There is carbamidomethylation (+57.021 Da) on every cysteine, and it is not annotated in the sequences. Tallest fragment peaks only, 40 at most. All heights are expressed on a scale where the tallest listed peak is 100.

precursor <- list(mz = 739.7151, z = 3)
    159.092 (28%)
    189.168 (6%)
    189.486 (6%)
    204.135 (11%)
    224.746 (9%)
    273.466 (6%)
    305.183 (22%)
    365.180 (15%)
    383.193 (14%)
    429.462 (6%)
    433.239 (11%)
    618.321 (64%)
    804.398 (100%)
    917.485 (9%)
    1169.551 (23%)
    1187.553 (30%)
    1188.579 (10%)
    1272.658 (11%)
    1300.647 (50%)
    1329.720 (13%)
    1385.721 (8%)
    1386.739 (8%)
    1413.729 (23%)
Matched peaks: 204.135 (y2+ +GK), 305.183 (y3+ +T), 433.239 (y5+ +GA), 618.321 (y7+ +GQ), 804.398 (y8+ +W), 917.485 (y9+ +I), 383.193 (b4+), 1187.553 (b11+), 1300.647 (b12+ +L), 1413.729 (b13+ +I), 365.180 (b4-H2O+), 1169.551 (b11-H2O+), 1272.658 (a12+), 159.092 (imm(W))
Proposed sequence: (-17.03)-QIGTFLDRDGTLIWGQGATGK
Probability: 90%
Modified residues: cyclisation to pyroglutamate on the N-terminus
Molecular formula: C99H153N27O31
Mass error: +0.4 ppm
Explained intensity: 85%
Backbone bonds with an ion: 8 of 20
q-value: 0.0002
Measured neutral mass: 2216.123 Da

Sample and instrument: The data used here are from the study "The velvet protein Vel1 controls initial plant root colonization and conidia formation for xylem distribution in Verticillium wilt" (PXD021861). Taxon: Verticillium dahliae JR2. Sample details: strain: JR2; material: mycelium; medium: potato dextrose medium; time: 72 h growth; extract: GFP-Trap affinity pull-down. Protein digestion was performed with trypsin. Instrument for these spectra: Q Exactive HF. These are deconvoluted peaks, so an ion of higher charge, the precursor included, can appear at its 1+ m/z.